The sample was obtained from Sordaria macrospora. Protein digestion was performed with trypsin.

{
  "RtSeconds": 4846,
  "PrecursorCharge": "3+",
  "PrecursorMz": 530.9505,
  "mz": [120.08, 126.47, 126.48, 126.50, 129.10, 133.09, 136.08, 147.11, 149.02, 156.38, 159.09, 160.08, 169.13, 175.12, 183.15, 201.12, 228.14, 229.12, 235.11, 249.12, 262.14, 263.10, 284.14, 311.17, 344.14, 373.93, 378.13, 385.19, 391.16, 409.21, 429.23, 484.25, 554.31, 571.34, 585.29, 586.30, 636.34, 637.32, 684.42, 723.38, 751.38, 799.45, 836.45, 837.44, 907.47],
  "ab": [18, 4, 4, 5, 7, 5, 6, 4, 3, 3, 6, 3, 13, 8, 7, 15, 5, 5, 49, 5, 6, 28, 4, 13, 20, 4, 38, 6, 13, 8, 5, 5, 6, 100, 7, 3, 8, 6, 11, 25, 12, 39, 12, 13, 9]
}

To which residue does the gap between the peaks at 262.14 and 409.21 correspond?
Difference 147.07, in line with phenylalanine (F) (residue mass 147.07).

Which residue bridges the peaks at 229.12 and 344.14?
The separation is 115.02, consistent with aspartate (D) at residue mass 115.03.

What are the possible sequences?
IDDLQVASLNLFDK (99%)

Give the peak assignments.
344.14: b3
120.08: immonium F
201.12: a2
836.45: y7
907.47: y8
409.21: y3
636.34: y5
129.10: y1-H2O
585.29: b5
262.14: y2
229.12: b2
147.11: y1

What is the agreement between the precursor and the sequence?
That is an error of -0.3 ppm, since the calculated m/z is 530.9506.

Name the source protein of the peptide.
Iron-sulfur cluster biogenesis chaperone, mitochondrial (SMACR_03781, A0A8S8ZHR6), residues 633 to 646.

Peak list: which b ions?
b2, b3 and b5.